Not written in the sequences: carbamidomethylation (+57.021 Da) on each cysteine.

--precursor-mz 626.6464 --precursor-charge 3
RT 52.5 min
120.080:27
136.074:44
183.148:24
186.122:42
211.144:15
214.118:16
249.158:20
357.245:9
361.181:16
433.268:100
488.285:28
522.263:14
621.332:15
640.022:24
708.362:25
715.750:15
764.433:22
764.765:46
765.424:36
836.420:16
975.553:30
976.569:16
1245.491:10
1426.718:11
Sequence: LEDTINDLQQSVEAFR
P(correct): 90%
Monoisotopic mass: 1876.9167 Da
Bonds covered: 4 of 15
Peak labels: {"F immonium": 120.080, "y4": 522.263, "y5": 621.332, "y6": 708.362, "y7": 836.420}

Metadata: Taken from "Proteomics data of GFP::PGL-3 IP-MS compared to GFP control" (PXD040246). Species of origin: Caenorhabditis elegans. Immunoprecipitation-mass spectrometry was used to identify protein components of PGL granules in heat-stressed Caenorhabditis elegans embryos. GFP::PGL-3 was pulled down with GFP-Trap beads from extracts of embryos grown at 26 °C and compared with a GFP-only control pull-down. Recorded for this sample: material: embryos; treatment: heat stress (26 °C); extract: GFP-Trap immunoprecipitation. Protease: trypsin. Data were collected with HCD fragmentation on Orbitrap Exploris 480.